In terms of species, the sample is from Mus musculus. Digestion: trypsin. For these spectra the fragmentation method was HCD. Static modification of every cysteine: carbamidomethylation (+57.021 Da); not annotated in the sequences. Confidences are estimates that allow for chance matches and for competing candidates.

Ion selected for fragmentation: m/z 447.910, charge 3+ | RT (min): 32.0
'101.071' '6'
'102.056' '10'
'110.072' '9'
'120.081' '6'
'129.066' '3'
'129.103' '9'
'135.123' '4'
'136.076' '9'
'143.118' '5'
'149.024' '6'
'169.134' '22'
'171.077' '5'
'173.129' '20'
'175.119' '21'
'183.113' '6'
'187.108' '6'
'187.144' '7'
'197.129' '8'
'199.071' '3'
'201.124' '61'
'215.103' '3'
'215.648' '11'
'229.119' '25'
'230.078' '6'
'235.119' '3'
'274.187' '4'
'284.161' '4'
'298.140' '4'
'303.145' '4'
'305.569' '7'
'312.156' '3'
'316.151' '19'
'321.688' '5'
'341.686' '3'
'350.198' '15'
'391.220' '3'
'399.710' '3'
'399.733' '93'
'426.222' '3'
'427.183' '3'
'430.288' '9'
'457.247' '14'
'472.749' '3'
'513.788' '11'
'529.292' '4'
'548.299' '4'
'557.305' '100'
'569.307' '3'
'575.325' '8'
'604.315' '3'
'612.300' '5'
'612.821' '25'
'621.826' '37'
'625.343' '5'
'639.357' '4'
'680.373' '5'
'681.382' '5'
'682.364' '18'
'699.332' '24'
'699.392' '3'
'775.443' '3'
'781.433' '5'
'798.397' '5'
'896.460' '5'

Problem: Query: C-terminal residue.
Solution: Arginine, i.e. R.

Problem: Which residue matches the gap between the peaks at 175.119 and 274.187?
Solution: The spacing of 99.068 matches valine (V), whose residue mass is 99.068.

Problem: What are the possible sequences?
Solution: VESLDVGPDRVR, high, 99%

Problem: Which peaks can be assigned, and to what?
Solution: 175.119 y1, 274.187 y2, 430.288 y3, 215.648 y3++, 321.688 y5++, 699.392 y6, 350.198 y6++, 399.733 y7++, 457.247 y8++, 513.788 y9++, 557.305 y10++, 621.826 y11++, 229.119 b2, 316.151 b3, 625.343 y5-NH3, 681.382 y6-H2O, 682.364 y6-NH3, 341.686 y6-NH3++, 781.433 y7-NH3, 391.220 y7-NH3++, 896.460 y8-NH3, 548.299 y10-H2O++, 612.821 y11-H2O++, 298.140 b3-H2O, 201.124 a2, 187.108 int DV-CO, 215.103 int DV, 102.056 imm E